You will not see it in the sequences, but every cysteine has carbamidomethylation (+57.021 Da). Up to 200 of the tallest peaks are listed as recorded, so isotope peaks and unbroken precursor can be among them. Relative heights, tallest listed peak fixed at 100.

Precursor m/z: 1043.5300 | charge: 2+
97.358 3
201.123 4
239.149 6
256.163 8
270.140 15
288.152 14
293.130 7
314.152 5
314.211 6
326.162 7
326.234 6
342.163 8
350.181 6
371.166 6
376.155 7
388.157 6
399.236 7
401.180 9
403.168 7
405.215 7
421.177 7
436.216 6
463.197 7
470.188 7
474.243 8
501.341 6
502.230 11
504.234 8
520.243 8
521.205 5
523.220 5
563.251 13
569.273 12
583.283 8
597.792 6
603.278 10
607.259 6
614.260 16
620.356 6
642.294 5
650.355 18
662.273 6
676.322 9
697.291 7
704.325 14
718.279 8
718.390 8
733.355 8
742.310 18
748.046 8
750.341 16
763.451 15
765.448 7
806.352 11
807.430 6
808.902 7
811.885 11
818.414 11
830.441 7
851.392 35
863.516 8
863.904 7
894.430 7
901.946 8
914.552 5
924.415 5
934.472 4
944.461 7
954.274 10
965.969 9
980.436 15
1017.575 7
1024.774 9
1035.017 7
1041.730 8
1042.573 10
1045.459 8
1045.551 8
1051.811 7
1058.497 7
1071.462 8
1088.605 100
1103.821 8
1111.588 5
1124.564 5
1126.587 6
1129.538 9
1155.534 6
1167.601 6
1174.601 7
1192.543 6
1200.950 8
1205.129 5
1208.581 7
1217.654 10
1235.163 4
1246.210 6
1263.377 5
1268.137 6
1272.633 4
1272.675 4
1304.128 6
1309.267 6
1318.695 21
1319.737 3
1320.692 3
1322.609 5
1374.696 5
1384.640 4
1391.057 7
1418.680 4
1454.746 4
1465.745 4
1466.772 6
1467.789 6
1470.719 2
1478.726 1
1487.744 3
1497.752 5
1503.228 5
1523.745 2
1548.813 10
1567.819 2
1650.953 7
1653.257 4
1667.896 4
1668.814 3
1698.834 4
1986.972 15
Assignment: SISMTTFTEPEVLFLQSR (probable)
Precursor error: +0.1 ppm
Share of listed intensity explained: 32%
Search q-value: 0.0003
Protein match: Arf-GAP domain and FG repeat-containing protein 2 (Agfg2, Q80WC7)
Residues: 85-102
Order taken from the database: S1-I2, M4-T5, P10-V12, F14-R18
Assigned peaks: 1088.605 [y_9], 851.392 [b_8-H2O], 1318.695 [y_11], 650.355 [y_5], 750.341 [b_7-H2O], 763.451 [y_6], 980.436 [b_9-H2O], 270.140 [b_3-H2O], 288.152 [b_3], 502.230 [b_5-H2O], 1548.813 [y_13-H2O], 603.278 [b_6-H2O], 1217.654 [y_10], 401.180 [b_4-H2O], 520.243 [b_5], 421.177 [internal SMTT], 1035.017 [prec-NH3++], 201.123 [b_2], 1465.745 [y_12], 934.472 [y_16-H2O++], 1418.680 [b_13-H2O]

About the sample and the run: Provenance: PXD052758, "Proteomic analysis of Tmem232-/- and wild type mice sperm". The specimen is from Mus musculus. Experimental condition: material: sperm from caudal epididymis; time: 8 weeks old; multiplexed genotypes: Tmem232 knockout and wild type. The peptides result from digestion with trypsin. Tandem mass spectra were obtained on timsTOF Pro. Where isotope peaks gave a fragment's charge, it was converted to its singly charged m/z.